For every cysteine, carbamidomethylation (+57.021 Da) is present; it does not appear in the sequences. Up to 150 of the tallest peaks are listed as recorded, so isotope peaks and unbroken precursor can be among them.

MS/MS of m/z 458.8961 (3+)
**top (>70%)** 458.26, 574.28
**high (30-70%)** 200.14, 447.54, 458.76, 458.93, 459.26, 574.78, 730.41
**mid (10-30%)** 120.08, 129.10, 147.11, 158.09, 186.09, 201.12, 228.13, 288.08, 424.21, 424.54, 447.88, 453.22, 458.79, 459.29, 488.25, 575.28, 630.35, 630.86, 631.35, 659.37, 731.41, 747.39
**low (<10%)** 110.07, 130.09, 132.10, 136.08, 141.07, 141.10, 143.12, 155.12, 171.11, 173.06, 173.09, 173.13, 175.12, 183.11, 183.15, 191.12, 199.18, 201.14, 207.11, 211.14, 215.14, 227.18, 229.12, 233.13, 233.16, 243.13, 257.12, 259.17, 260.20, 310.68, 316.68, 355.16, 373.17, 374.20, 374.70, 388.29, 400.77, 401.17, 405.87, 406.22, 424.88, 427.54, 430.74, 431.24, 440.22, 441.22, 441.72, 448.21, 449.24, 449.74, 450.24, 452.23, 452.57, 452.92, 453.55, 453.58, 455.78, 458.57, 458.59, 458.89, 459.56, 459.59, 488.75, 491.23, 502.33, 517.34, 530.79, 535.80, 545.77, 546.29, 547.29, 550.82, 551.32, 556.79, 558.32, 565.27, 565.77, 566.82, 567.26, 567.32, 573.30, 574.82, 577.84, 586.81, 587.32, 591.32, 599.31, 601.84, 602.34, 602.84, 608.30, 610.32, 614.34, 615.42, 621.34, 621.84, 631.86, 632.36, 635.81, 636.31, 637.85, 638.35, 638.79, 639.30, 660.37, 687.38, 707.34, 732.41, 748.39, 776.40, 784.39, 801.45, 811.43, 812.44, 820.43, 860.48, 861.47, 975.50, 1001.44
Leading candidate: NIGDDIDDEKLK (high)
Chemical formula: C57H95N15O24 | Cleavages seen: 10 of 11 | Observed mass: 1373.666 Da | Order taken from the database: N1-I2
Fragment annotation: y1+ at 147.11, y2+ at 260.20, y3+ at 388.29, y4+ at 517.34, y4++ at 259.17, y5++ at 316.68, y6+ at 747.39, y6++ at 374.20, y7+ at 860.48, y7++ at 430.74, y8+ at 975.50, y8++ at 488.25, y9++ at 545.77, y10++ at 574.28, b2+ at 228.13, y1-H2O+ at 129.10, y1-NH3+ at 130.09, y5-H2O+ at 614.34, y10-H2O++ at 565.27, a2+ at 200.14, precursor-NH3+++ at 453.22, int GDD at 288.08, int DEK-H2O at 355.16, int DEK at 373.17, int IGDD at 401.17, a2+ isotope at 201.14, y6++ isotope at 374.70, y7++ isotope at 431.24, precursor-NH3+++ isotope at 453.55, y8++ isotope at 488.75, y10-H2O++ isotope at 565.77, y10++ isotope at 574.78, y10++ 2nd isotope at 575.28, y6+ isotope at 748.39, y7+ isotope at 861.47

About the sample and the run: Sample conditions: run type: standard. Fragmentation = HCD. The sample consists of synthetic peptides.